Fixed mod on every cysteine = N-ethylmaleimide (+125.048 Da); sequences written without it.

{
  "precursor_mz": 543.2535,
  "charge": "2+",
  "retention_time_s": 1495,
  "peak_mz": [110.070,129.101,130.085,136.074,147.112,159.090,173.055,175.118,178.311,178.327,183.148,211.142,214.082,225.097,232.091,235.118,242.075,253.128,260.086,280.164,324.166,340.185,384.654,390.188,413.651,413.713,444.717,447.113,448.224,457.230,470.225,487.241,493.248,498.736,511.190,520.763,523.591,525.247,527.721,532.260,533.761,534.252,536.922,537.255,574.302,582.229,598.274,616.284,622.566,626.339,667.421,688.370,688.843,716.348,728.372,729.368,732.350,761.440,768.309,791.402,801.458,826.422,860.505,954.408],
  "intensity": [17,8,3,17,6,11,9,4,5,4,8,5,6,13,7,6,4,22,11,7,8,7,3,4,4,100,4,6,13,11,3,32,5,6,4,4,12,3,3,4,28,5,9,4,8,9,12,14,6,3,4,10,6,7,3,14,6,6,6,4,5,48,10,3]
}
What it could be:
1) DGSPLEPHPH, near certain
Modifications: none
Elemental formula: C47H68N14O16
Error: -1.2 ppm
Share of listed intensity explained: 56%
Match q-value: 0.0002
Observed mass: 1084.492 Da
Peptide ends: one end was not made by the enzyme
Order not shown by the fragments: D1-G2, P9-H10
Ion assignments:
- immonium H, 110.070
- b2+, 173.055
- int PL-CO, 183.148
- int PL, 211.142
- a3+, 232.091
- y2-H2O+, 235.118
- b3-H2O+, 242.075
- y2+, 253.128
- b3+, 260.086
- int PLE, 340.185
- y3+, 390.188
- y7++, 413.713
- y8-H2O++, 448.224
- y8++, 457.230
- b5+, 470.225
- y4+, 487.241
- precursor-H2O++, 534.252
- int PLEPH, 574.302
- y5-H2O+, 598.274
- y5+, 616.284
- y6+, 729.368
- y7+, 826.422

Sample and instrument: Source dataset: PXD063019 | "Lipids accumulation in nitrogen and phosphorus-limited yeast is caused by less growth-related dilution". Organisms in this study: Yarrowia lipolytica and Rhodotorula toruloides. Recorded for this sample: strain: IFO0880; material: cells; method: label-free data-dependent acquisition, Orbitrap Fusion Lumos. Protein cleavage by trypsin. Dissociation method: HCD.